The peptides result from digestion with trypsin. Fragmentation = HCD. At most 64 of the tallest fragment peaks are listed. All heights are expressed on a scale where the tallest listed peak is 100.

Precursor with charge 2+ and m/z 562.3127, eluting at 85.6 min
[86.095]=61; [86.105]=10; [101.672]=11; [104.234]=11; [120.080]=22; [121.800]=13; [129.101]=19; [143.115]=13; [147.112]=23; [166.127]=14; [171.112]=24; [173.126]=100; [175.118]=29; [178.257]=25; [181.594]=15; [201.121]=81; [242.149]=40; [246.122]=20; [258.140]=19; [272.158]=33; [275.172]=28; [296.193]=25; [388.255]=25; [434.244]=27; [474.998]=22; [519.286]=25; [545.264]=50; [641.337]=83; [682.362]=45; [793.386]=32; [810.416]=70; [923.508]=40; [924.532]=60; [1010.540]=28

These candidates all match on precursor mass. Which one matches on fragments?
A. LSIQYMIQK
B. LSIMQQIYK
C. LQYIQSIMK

LSIQYMIQK, choice A.

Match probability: 99%
Labelled peaks:
173.13 → a2+
201.12 → b2+
810.42 → y6+
86.10 → L/I immonium
682.36 → y5+
923.51 → y7+
242.15 → internal-IQ
793.39 → y6-NH3+
1010.54 → y8+
275.17 → y2+
388.26 → y3+
519.29 → y4+
296.19 → b3-H2O+
147.11 → y1+
129.10 → y1-H2O+
258.14 → y2-NH3+